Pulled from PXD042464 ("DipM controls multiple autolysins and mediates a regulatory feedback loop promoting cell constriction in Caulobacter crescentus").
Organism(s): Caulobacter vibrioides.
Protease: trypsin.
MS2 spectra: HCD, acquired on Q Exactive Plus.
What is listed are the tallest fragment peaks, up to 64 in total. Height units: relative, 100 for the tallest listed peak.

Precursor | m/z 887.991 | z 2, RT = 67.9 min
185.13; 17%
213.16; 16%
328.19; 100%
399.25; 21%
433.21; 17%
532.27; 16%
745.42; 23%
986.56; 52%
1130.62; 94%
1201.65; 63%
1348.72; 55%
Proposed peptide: VIDVFAGSGALGLEALSR
Probability: 90%
Molecular formula: C79H131N21O25
Theoretical neutral mass: 1773.9625 Da
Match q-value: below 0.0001
Protein: Methyltransferase (CCNA_00227, A0A0H3C429)
Protein positions: 50-67
Order not shown by the fragments: V1-I2, G7-S8, G9-L11, G12-R18
Peak assignments:
* 328.19 = b3
* 1130.62 = y12
* 1201.65 = y13
* 1348.72 = y14
* 986.56 = y10
* 745.42 = y7
* 433.21 = internal DVFA
* 185.13 = internal AL
* 213.16 = b2